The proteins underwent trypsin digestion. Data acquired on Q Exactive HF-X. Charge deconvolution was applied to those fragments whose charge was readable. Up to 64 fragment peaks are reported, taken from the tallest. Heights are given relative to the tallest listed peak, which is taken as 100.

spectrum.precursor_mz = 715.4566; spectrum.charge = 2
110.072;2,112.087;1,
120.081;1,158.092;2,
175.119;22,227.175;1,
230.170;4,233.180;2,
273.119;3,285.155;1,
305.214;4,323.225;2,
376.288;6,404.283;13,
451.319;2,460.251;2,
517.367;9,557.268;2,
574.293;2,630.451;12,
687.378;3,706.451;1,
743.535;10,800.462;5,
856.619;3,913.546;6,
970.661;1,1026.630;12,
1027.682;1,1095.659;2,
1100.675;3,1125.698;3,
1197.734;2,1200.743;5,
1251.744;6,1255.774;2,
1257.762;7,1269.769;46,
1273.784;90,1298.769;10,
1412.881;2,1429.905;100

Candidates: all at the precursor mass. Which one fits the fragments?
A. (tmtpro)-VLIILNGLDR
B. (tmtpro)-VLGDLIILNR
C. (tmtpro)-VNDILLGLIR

(A)
Totals of matched b and y ions: 14 for A, 6 for B and 4 for C.

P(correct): 99%
Fragment annotation:
ion	m/z
y1	175.119
y4	460.251
y5	574.293
y6	687.378
y7	800.462
y8	913.546
y9	1026.630
b1	404.283
b2	517.367
b3	630.451
b4	743.535
b5	856.619
b6	970.661
b7	1027.682
y1-NH3	158.092
y2-NH3	273.119
y5-NH3	557.268
a1	376.288
prec-H2O(2+)	706.451
prec	1429.905
int. LNG	285.155
R-NH3 immonium	112.087
intact tag	305.214